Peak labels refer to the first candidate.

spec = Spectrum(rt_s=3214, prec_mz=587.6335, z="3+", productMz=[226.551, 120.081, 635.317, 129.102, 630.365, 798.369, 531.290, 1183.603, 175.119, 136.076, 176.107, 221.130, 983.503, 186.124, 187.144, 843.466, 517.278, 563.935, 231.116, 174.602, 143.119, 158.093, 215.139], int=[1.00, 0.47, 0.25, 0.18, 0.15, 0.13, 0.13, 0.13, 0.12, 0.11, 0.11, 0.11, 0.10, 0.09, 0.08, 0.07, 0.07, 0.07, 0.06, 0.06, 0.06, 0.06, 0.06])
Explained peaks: 175.119 y(1) +R | 635.317 y(5) | 798.369 y(6) +Y | 983.503 y(8) +GK | 1183.603 y(10) +SL | 158.093 y(1)-17 | 231.116 b(2)-18 | 221.130 a(2) | 186.124 int. GK | 120.081 immonium F | 136.076 immonium Y
Assignment: FTESISLGKYPEAYR
How sure: 0.90
Elemental formula: C81H121N19O25; Calculated mass: 1759.8781 Da; Share of listed intensity explained: 45%; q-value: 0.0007; Residues the ladder does not order: F1-I5, S6-L7, G8-K9, P11-Y14

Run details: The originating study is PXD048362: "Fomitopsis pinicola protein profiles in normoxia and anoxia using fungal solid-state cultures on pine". The sample was taken from Fomitopsis pinicola. The proteins underwent trypsin digestion. Data acquired on Orbitrap Exploris 480.